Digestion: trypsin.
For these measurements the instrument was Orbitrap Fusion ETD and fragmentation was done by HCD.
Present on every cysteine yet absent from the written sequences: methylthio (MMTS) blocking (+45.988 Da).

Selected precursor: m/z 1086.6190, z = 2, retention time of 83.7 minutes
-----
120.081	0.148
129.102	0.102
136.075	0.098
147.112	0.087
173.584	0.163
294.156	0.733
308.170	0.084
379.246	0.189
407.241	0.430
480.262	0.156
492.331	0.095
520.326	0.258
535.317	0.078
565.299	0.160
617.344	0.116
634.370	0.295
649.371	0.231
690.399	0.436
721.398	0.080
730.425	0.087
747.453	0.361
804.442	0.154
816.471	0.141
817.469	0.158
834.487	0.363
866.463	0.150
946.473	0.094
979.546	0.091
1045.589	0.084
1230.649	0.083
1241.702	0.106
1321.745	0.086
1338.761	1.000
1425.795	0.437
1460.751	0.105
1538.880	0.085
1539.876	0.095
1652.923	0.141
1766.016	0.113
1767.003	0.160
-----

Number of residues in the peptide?
Number of residues: 19.

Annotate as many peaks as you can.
{"147.112": "y1", "480.262": "y3", "690.399": "y5", "804.442": "y6", "1241.702": "y10", "1338.761": "y11", "1425.795": "y12", "1538.880": "y13", "1652.923": "y14", "1766.016": "y15", "294.156": "b3", "407.241": "b4", "520.326": "b5", "634.370": "b6", "747.453": "b7", "834.487": "b8", "1321.745": "y11-NH3", "617.344": "b6-NH3", "730.425": "b7-NH3", "816.471": "b8-H2O", "129.102": "a2", "379.246": "a4", "492.331": "a5", "308.170": "int. GHI", "649.371": "int. PPLNLN", "120.081": "imm. F", "1539.876": "y13 13C"}

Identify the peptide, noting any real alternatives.
#1 VGHILNLSPPLNLNPLWFK (0.99)

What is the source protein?
Hydroxysteroid dehydrogenase-like protein 2 (Hsdl2, Q2TPA8), residues 145 to 163 (not unique: other genes encoding it, 1).

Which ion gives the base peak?
The ion y11 accounts for m/z 1338.761: the last 11 residues (PPLNLNPLWFK), charge 1+.